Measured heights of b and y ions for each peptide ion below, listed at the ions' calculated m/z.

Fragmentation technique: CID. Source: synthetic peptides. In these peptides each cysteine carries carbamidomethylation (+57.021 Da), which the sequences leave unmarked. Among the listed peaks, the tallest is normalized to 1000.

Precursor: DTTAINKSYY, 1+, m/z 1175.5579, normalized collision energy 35
345.145 / 8 [y2+]
389.167 / 139 [b4+]
432.177 / 12 [y3+]
502.251 / 276 [b5+]
560.271 / 223 [y4+]
616.294 / 150 [b6+]
674.314 / 463 [y5+]
744.389 / 166 [b7+]
787.398 / 185 [y6+]
831.421 / 993 [b8+]
858.436 / 118 [y7+]
959.483 / 283 [y8+]
994.484 / 1000 [b9+]
1060.531 / 434 [y9+]

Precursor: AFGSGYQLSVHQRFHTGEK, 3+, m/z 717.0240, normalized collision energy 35
219.113 / 12 [b2+]
276.134 / 20 [b3+]
276.155 / 20 [y2+]
286.145 / 5 [y5++]
333.177 / 7 [y3+]
363.166 / 12 [b4+]
420.188 / 10 [b5+]
434.225 / 14 [y4+]
501.759 / 42 [y8++]
570.289 / 55 [y9++]
571.283 / 36 [y5+]
574.280 / 13 [b11++]
583.251 / 35 [b6+]
619.823 / 45 [y10++]
663.339 / 148 [y11++]
711.310 / 24 [b7+]
718.352 / 1 [y6+]
783.910 / 109 [y13++]
789.894 / 18 [b14++]
824.394 / 20 [b8+]
858.424 / 23 [b15++]
865.442 / 99 [y14++]
874.453 / 21 [y7+]
893.953 / 138 [y15++]
908.948 / 25 [b16++]
911.426 / 9 [b9+]
937.458 / 177 [b17++]
937.469 / 177 [y16++]
965.980 / 1000 [y17++]
1001.980 / 45 [b18++]
1002.512 / 40 [y8+]
1010.494 / 15 [b10+]
1039.514 / 26 [y18++]
1139.570 / 7 [y9+]
1147.553 / 8 [b11+]
1238.639 / 2 [y10+]
1275.612 / 1 [b12+]
1325.671 / 1 [y11+]

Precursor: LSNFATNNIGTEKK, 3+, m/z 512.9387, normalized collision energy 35
147.113 / 1 [y1+]
201.123 / 64 [b2+]
275.208 / 23 [y2+]
281.663 / 3 [y5++]
315.166 / 14 [b3+]
338.205 / 2 [y6++]
395.227 / 3 [y7++]
404.250 / 2 [y3+]
452.248 / 17 [y8++]
462.235 / 31 [b4+]
502.772 / 46 [y9++]
505.298 / 3 [y4+]
533.272 / 11 [b5+]
538.291 / 171 [y10++]
562.320 / 61 [y5+]
611.825 / 243 [y11++]
634.320 / 3 [b6+]
668.846 / 1000 [y12++]
675.404 / 7 [y6+]
695.852 / 8 [b13++]
712.362 / 514 [y13++]
748.362 / 1 [b7+]
789.446 / 3 [y7+]
862.405 / 15 [b8+]
903.489 / 3 [y8+]
975.489 / 2 [b9+]
1004.537 / 2 [y9+]
1032.511 / 1 [b10+]
1075.574 / 1 [y10+]
1133.559 / 1 [b11+]
1262.601 / 1 [b12+]

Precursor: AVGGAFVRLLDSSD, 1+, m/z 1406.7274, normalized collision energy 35
503.261 / 6 [b6+]
536.220 / 1 [y5+]
602.330 / 7 [b7+]
649.304 / 1 [y6+]
758.431 / 37 [b8+]
805.405 / 7 [y7+]
871.515 / 14 [b9+]
904.473 / 4 [y8+]
984.599 / 28 [b10+]
1051.542 / 4 [y9+]
1099.626 / 1000 [b11+]
1122.579 / 5 [y10+]
1179.600 / 14 [y11+]
1186.658 / 20 [b12+]
1236.622 / 19 [y12+]
1273.690 / 77 [b13+]
1335.690 / 5 [y13+]

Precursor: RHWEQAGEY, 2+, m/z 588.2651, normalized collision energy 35
182.081 / 29 [y1+]
294.167 / 107 [b2+]
305.148 / 3 [b4++]
311.124 / 24 [y2+]
368.145 / 30 [y3+]
369.178 / 75 [b5++]
404.696 / 88 [b6++]
433.207 / 155 [b7++]
439.182 / 34 [y4+]
497.728 / 1000 [b8++]
510.215 / 1 [y8++]
567.241 / 42 [y5+]
609.289 / 110 [b4+]
696.284 / 25 [y6+]
737.348 / 147 [b5+]
808.385 / 159 [b6+]
865.406 / 96 [b7+]
882.363 / 58 [y7+]
994.449 / 74 [b8+]
1019.422 / 1 [y8+]